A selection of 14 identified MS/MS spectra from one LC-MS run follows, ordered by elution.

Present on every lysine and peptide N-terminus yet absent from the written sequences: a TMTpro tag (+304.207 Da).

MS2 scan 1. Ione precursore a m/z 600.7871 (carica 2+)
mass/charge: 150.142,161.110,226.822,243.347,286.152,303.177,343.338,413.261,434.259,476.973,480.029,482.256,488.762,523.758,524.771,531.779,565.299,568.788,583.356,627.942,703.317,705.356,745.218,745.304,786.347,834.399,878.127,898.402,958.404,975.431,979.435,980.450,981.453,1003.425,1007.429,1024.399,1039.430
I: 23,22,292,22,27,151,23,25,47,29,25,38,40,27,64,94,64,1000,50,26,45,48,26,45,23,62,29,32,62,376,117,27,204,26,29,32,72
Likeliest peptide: EMM(+15.99)GEQR [good]
Explained peaks: y2 303.177 | b1 434.259 | b2 565.299 | b5 898.402 | y2-17 286.152 | y6-64 703.317 | b4-64 705.356 | b5-64 834.399 | precursor-64^2+ 568.788

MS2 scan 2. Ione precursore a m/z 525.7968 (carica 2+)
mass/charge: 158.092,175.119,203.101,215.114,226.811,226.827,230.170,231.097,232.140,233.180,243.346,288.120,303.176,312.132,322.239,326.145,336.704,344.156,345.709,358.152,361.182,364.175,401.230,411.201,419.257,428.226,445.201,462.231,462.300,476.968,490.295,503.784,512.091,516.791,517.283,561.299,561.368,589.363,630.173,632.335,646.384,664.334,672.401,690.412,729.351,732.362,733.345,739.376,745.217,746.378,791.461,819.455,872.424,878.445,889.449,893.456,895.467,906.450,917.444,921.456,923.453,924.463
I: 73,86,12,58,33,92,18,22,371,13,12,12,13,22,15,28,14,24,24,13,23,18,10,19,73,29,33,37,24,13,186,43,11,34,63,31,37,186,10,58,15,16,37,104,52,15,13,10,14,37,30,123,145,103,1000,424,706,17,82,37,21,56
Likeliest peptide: NAVTEGR [firm]
Explained peaks: y1 175.119 | y2 232.140 | y3 361.182 | y4 462.231 | y5 561.299 | y6 632.335 | b1 419.257 | b2 490.295 | b3 589.363 | b4 690.412 | b5 819.455 | y1-17 158.092 | y2-17 215.114 | y3-17 344.156 | y4-17 445.201 | b4-18 672.401 | a2 462.300 | a3 561.368 | a5 791.461 | precursor-18^2+ 516.791 | precursor-17^2+ 517.283 | internal-TEG 288.120

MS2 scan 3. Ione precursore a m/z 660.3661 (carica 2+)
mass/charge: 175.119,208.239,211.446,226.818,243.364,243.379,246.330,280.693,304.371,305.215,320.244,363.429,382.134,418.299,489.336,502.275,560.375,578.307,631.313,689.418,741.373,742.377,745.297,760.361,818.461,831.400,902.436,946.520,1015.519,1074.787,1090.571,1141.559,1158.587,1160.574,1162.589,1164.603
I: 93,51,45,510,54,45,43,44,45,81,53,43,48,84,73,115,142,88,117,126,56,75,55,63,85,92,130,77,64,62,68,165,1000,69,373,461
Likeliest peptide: LAAEEQAQR [firm]
Explained peaks: y1 175.119 | y4 502.275 | y5 631.313 | y6 760.361 | y7 831.400 | y8 902.436 | b1 418.299 | b2 489.336 | b3 560.375 | b4 689.418 | b5 818.461 | b6 946.520 | cleaved tag 305.215

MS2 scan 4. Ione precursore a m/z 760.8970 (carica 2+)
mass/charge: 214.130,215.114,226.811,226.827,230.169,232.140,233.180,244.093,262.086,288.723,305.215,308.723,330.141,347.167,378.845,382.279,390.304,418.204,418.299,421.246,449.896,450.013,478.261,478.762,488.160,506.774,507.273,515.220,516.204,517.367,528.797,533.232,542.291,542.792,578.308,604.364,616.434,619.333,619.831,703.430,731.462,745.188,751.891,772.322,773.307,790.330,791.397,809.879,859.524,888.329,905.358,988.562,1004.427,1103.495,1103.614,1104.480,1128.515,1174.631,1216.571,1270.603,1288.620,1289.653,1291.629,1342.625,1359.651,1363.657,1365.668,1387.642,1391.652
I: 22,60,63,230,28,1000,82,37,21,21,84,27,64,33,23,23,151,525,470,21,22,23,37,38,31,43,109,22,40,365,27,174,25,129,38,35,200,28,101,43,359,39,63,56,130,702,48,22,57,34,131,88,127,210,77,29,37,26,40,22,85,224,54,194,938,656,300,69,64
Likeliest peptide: LVVDQEDADGR [firm]
Explained peaks: y2 232.140 | y3 347.167 | y4 418.204 | y5 533.232 | y7 790.330 | y8 905.358 | y9 1004.427 | y10 1103.495 | b1 418.299 | b2 517.367 | b3 616.434 | b4 731.462 | b5 859.524 | b6 988.562 | b8 1174.631 | b9 1289.653 | y2-18 214.130 | y2-17 215.114 | y3-17 330.141 | y5-18 515.220 | y5-17 516.204 | y7-18 772.322 | y7-17 773.307 | y8-17 888.329 | a1 390.304 | precursor-18^2+ 751.891 | internal-DQ 244.093 | internal-DQED 488.160 | cleaved tag 305.215

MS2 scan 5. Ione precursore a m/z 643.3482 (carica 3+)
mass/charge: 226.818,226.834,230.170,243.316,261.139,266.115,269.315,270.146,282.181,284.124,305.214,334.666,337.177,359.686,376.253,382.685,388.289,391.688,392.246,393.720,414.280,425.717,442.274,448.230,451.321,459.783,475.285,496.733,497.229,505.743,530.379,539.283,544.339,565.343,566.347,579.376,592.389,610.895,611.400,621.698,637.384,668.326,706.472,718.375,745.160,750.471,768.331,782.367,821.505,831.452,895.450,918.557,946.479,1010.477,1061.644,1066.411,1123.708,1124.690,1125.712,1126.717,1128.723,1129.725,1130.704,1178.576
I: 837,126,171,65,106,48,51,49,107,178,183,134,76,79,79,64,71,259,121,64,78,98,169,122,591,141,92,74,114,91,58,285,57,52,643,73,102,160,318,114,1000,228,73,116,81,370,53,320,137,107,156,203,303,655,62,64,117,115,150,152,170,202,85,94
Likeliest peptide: SM(+15.99)ENIDPALADK [firm]
Explained peaks: y1 451.321 | y2 566.347 | y3 637.384 | y4 750.471 | y5 821.505 | y6 918.557 | y6^2+ 459.783 | b1 392.246 | b2 539.283 | b3 668.326 | b4 782.367 | b5 895.450 | b6 1010.477 | b8 1178.576 | b2-64 475.285 | b5-64 831.452 | b6-64 946.479 | internal-PAL 282.181 | internal-DPA 284.124 | cleaved tag 305.214

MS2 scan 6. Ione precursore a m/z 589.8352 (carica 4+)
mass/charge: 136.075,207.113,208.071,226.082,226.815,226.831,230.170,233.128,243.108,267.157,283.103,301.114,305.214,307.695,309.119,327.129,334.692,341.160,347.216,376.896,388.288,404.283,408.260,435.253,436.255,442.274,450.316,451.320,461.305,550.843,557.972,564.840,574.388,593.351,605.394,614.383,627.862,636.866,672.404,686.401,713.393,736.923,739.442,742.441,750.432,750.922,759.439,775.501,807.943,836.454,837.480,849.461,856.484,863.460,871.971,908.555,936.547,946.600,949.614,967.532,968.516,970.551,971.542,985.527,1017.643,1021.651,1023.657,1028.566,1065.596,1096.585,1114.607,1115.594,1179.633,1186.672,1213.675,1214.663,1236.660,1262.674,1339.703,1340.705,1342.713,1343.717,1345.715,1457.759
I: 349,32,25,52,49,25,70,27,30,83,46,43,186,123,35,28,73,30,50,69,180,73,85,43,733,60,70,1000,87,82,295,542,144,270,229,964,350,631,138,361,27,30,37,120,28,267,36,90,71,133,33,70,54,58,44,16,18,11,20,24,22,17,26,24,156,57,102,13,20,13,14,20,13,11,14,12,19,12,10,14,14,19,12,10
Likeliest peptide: MPYKGSVENGAYK [firm]
Explained peaks: y1 451.320 | y2 614.383 | y2^2+ 307.695 | y4 742.441 | y5 856.484 | y6 985.527 | b1 436.255 | b4^2+ 564.840 | b5^2+ 593.351 | b6^2+ 636.866 | b7^2+ 686.401 | b8^2+ 750.922 | b9^2+ 807.943 | b10^2+ 836.454 | b11^2+ 871.971 | b6-18^2+ 627.862 | b11-17^2+ 863.460 | a1 408.260 | internal-NGA 243.108 | internal-ENG-18 283.103 | internal-ENG 301.114 | internal-PYKGS 837.480 | internal-PYKGSV 936.547 | Y immonium 136.075 | cleaved tag 305.214

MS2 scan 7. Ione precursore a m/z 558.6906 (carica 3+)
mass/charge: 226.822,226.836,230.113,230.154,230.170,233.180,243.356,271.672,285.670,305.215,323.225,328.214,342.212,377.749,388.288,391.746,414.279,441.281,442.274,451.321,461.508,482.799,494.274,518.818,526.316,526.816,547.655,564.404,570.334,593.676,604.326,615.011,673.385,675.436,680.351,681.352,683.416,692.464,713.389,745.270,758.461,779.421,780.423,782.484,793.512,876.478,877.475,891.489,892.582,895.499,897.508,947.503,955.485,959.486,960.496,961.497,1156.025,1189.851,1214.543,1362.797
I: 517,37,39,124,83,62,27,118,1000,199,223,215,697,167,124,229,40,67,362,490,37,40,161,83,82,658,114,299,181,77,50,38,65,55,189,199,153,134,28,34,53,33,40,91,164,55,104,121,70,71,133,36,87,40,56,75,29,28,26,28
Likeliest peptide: HQLVVTQLK [firm]
Explained peaks: y1 451.321 | y2 564.404 | y3 692.464 | y4 793.512 | y5 892.582 | b1 442.274 | b2 570.334 | b2^2+ 285.670 | b3 683.416 | b3^2+ 342.212 | b4 782.484 | b4^2+ 391.746 | b5^2+ 441.281 | y3-17 675.436 | b6-18^2+ 482.799 | a1 414.279 | internal-TQ 230.113 | cleaved tag 305.215

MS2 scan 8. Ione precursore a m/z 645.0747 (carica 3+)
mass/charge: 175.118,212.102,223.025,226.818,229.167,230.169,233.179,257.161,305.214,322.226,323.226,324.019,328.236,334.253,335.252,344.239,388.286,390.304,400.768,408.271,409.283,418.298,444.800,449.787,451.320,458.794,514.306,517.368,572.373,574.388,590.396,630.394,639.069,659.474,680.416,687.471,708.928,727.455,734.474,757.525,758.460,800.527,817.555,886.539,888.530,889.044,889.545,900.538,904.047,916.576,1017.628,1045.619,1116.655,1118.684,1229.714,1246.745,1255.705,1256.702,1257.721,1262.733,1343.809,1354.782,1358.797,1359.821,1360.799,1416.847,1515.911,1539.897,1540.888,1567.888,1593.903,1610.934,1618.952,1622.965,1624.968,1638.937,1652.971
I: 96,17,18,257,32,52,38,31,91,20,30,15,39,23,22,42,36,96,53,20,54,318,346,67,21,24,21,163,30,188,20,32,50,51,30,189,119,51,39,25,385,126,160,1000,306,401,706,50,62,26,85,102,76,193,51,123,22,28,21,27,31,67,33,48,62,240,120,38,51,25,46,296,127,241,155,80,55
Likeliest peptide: IVGLQTEAPLKR [firm]
Explained peaks: y1 175.118 | y4 817.555 | y4^2+ 409.283 | y5^2+ 444.800 | y6 1017.628 | y7 1118.684 | y8 1246.745 | y9 1359.821 | y9^2+ 680.416 | y10 1416.847 | y10^2+ 708.928 | y11 1515.911 | y11^2+ 758.460 | b1 418.298 | b2 517.368 | b3 574.388 | b4 687.471 | b6 916.576 | b7 1045.619 | b8 1116.655 | y2-17 590.396 | y4-17 800.527 | y4-17^2+ 400.768 | y8-17 1229.714 | a1 390.304 | a4 659.474 | precursor-18^3+ 639.069 | cleaved tag 305.214

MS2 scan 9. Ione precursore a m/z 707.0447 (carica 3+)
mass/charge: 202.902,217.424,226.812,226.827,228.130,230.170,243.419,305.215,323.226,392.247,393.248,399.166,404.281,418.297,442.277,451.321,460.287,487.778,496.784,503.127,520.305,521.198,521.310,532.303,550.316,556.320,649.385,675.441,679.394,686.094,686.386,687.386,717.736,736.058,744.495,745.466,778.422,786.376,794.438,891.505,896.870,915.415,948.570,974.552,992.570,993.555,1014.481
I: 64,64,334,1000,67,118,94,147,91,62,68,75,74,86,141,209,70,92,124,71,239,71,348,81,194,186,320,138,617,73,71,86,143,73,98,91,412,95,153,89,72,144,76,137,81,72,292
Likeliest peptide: GSTVELTIVEDDNPAVR [firm]
Explained peaks: y4 442.277 | y5 556.320 | y7 786.376 | y8 915.415 | y9 1014.481 | b3 550.316 | b4 649.385 | b5 778.422 | b6 891.505 | b7 992.570 | b3-18 532.303 | b7-18 974.552 | cleaved tag 305.215

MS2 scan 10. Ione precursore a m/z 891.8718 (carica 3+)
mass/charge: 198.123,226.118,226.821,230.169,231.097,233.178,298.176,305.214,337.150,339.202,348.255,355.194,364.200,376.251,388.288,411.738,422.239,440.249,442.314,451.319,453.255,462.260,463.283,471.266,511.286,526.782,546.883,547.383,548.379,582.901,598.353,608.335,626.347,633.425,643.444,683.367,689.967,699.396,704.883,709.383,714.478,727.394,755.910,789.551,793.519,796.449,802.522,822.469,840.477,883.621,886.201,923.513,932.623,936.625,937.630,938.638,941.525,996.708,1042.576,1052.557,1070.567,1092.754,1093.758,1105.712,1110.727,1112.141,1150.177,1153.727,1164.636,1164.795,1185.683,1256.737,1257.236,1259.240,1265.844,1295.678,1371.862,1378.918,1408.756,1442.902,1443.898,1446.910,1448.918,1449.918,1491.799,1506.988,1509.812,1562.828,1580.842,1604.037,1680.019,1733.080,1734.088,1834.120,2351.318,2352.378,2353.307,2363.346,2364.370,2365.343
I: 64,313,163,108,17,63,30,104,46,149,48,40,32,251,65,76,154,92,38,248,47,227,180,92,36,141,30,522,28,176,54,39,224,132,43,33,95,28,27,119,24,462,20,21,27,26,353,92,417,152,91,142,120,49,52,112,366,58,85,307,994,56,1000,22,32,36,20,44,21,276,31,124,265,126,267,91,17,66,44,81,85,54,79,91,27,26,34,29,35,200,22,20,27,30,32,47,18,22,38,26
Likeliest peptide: ASYTLTEPQLTAPLKK [firm]
Explained peaks: y1 451.319 | y2 883.621 | y2^2+ 442.314 | y3 996.708 | y4 1093.758 | y4^2+ 547.383 | y5 1164.795 | y5^2+ 582.901 | y6 1265.844 | y6^2+ 633.425 | y7 1378.918 | y7^2+ 689.967 | y8 1506.988 | y9 1604.037 | y9^2+ 802.522 | y10 1733.080 | y11 1834.120 | b1 376.251 | b2 463.283 | b3 626.347 | b4 727.394 | b5 840.477 | b6 941.525 | b7 1070.567 | b9 1295.678 | b10 1408.756 | b11 1509.812 | b12 1580.842 | b15^2+ 1112.141 | y9-18^2+ 793.519 | b3-18 608.335 | b4-18 709.383 | b5-18 822.469 | b6-18 923.513 | b7-18 1052.557 | b11-18 1491.799 | b12-18 1562.828 | a1 348.255 | a3 598.353 | a4 699.396 | a7 1042.576 | precursor-17^3+ 886.201 | internal-PQ-28 198.123 | internal-PQ 226.118 | internal-TE 231.097 | internal-PQL 339.202 | internal-PQLT 440.249 | internal-PQLTA 511.286 | internal-PLK 643.444 | internal-APLK 714.478 | cleaved tag 305.214 | y10 M+1 1734.088

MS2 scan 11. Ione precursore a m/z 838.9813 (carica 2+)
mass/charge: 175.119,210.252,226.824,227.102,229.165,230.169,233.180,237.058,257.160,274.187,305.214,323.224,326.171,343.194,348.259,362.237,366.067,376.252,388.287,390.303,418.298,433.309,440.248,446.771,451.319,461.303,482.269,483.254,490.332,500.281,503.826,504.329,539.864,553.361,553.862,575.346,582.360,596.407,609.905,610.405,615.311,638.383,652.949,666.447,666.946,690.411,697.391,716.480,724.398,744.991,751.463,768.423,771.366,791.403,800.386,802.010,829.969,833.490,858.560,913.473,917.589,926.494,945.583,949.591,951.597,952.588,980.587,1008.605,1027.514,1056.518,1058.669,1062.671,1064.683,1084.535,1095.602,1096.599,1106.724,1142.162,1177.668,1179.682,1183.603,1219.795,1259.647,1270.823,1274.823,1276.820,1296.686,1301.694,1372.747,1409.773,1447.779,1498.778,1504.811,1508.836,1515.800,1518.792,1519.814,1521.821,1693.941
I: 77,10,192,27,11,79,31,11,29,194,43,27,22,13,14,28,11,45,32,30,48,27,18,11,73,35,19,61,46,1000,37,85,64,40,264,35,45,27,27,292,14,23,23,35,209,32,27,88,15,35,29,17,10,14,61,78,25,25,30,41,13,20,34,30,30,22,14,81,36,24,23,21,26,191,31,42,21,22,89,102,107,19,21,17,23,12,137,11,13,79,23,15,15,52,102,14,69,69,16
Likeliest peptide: LYGLGTADMK [good]
Explained peaks: y1 451.319 | y2 582.360 | y3 697.391 | y4 768.423 | y6 926.494 | y8 1096.599 | b1 418.298 | b3 638.383 | b4 751.463 | b8 1095.602 | y1-18 433.309 | a1 390.303 | a2 553.361 | precursor-18^2+ 829.969 | cleaved tag 305.214
Another precursor seems to contribute: GVNKVILVGNLGQDPEVR (3+), giving y1 175.119 | y2 274.187 | b2 461.303 | y4 500.281 | b3 575.346 | y5 615.311 | y7 800.386 | y8 913.473 | y9 1027.514 | y10 1084.535 | b5 1106.724 | y11 1183.603 | b6 1219.795 | y12 1296.686 | y13 1409.773 | y14 1508.836

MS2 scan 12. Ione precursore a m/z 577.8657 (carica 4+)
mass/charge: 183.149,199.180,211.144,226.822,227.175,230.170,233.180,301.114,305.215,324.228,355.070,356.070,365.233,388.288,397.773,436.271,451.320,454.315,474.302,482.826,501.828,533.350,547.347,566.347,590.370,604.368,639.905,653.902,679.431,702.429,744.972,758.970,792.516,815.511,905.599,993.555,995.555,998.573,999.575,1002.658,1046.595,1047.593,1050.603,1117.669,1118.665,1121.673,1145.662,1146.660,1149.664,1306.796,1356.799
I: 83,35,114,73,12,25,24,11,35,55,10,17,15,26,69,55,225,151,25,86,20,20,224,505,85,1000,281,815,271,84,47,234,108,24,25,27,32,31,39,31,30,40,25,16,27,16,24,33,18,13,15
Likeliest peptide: GKLGENVPLLIDK [firm]
Explained peaks: y1 451.320 | y2 566.347 | y3 679.431 | y4 792.516 | y5 905.599 | y6 1002.658 | y6^2+ 501.828 | b2^2+ 397.773 | b3^2+ 454.315 | b4^2+ 482.826 | b5^2+ 547.347 | b6^2+ 604.368 | b7 1306.796 | b7^2+ 653.902 | b8^2+ 702.429 | b9^2+ 758.970 | b10^2+ 815.511 | internal-PL-28 183.149 | internal-LL-28 199.180 | internal-PL 211.144 | internal-LL 227.175 | internal-GEN 301.114 | internal-PLL 324.228 | cleaved tag 305.215

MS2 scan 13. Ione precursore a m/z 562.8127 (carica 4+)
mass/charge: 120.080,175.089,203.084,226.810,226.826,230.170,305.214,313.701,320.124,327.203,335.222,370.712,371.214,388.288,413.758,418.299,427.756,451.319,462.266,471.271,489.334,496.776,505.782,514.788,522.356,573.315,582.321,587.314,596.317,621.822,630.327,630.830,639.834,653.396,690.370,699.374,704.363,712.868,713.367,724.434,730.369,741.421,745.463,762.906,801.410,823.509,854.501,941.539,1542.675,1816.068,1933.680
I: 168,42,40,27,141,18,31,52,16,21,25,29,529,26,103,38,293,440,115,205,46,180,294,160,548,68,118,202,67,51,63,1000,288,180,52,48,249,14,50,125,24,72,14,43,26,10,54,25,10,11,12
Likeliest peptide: IAHDISSYSFVAMAK [firm]
Explained peaks: y1 451.319 | y2 522.356 | y3 653.396 | y3^2+ 327.203 | y4 724.434 | y5 823.509 | b1 418.299 | b2 489.334 | b3^2+ 313.701 | b4 741.421 | b4^2+ 371.214 | b5 854.501 | b5^2+ 427.756 | b6 941.539 | b6^2+ 471.271 | b7^2+ 514.788 | b8^2+ 596.317 | b9^2+ 639.834 | b10^2+ 713.367 | b11^2+ 762.906 | b6-18^2+ 462.266 | b7-18^2+ 505.782 | b9-18^2+ 630.830 | b10-18^2+ 704.363 | internal-AM-28 175.089 | internal-AM 203.084 | F immonium 120.080 | cleaved tag 305.214

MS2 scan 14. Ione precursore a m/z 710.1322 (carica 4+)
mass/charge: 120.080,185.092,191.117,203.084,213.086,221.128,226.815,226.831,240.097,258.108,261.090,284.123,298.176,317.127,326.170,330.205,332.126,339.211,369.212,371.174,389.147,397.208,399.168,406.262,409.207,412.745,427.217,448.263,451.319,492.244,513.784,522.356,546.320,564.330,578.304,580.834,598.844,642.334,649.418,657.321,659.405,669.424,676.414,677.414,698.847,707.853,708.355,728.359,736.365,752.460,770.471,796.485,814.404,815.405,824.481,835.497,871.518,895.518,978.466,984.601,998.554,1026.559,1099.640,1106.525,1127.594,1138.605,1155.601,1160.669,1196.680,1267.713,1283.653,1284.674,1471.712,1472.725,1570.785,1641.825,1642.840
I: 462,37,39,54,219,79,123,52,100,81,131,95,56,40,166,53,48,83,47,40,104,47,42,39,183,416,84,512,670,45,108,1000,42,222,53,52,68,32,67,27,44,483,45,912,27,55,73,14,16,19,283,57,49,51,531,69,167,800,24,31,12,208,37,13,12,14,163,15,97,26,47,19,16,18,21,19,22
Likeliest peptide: TGTLFAMEQMGVAPDLTTFAK [firm]
Explained peaks: y1 451.319 | y2 522.356 | y3 669.424 | y4 770.471 | y5 871.518 | y6 984.601 | y8 1196.680 | y8^2+ 598.844 | y9 1267.713 | b1 406.262 | b3 564.330 | b4 677.414 | b5 824.481 | b6 895.518 | b7 1026.559 | b8 1155.601 | b9 1283.653 | b11 1471.712 | b12 1570.785 | b13 1641.825 | y4-18 752.460 | b3-18 546.320 | b4-18 659.405 | a4 649.418 | a5 796.485 | internal-PD-28 185.092 | internal-AM 203.084 | internal-PD 213.086 | internal-EQ-18 240.097 | internal-EQ 258.108 | internal-ME 261.090 | internal-APD 284.123 | internal-QMG 317.127 | internal-PDL 326.170 | internal-AME 332.126 | internal-MEQ 389.147 | internal-APDL 397.208 | internal-PDLT 427.217 | F immonium 120.080 | b11 M+1 1472.725 | b13 M+1 1642.840

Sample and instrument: The digesting enzyme was trypsin. The instrument in this experiment was Orbitrap Fusion Lumos.